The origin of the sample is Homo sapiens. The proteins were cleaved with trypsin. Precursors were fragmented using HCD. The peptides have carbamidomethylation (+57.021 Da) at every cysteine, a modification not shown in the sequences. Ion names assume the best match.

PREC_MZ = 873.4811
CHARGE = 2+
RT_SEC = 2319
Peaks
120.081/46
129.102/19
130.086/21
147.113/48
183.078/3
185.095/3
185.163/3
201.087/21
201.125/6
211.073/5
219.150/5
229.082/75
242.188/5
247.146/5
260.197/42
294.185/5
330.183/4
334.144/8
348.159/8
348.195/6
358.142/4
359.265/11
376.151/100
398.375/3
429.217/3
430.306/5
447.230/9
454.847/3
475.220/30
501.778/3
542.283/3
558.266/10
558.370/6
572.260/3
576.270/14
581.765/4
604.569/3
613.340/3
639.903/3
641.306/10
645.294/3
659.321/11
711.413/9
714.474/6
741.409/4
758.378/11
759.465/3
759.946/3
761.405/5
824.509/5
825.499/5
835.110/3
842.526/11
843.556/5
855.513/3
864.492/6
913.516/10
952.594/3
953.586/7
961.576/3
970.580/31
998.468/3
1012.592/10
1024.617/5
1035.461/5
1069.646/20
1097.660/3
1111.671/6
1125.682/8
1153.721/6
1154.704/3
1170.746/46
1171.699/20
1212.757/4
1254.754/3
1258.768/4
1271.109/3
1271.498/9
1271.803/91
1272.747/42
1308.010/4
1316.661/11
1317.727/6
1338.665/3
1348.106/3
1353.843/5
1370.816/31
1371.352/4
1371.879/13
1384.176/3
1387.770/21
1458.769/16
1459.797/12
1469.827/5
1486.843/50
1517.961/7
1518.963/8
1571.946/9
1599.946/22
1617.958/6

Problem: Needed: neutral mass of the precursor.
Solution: The value is 1744.948 Da, the product of (m/z − 1.00728) and 2.

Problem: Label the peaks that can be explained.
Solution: 147.113 (y1 +K) | 260.197 (y2 +I) | 359.265 (y3 +V) | 430.306 (y4 +A) | 558.370 (y6 +GA) | 842.526 (y8 +QR) | 970.580 (y9 +Q) | 1069.646 (y10 +V) | 1370.816 (y13 +VTT) | 229.082 (b2 +(ac)-GE) | 376.151 (b3 +F) | 475.220 (b4 +V) | 576.270 (b5 +T) | 1316.661 (b12) | 129.102 (y1-H2O) | 130.086 (y1-NH3) | 242.188 (y2-H2O) | 825.499 (y8-NH3) | 211.073 (b2-H2O) | 358.142 (b3-H2O) | 758.378 (b7-H2O) | 201.087 (a2) | 348.159 (a3) | 201.125 (VT internal) | 219.150 (FV-CO internal) | 247.146 (FV internal) | 330.183 (FVT-H2O internal) | 348.195 (FVT internal) | 120.081 (imm. F)

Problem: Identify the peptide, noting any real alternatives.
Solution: (ac)-GEFVTTVQQRGAAVIK (very strong)

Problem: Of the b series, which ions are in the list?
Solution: b2, b3, b4, b5 and b12.

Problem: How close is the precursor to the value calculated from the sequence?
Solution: Computed m/z 873.4809, giving +0.3 ppm error.

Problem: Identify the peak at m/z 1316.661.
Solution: m/z 1316.661 represents b12, namely the first 12 residues (GEFVTTVQQRGA), charge 1+.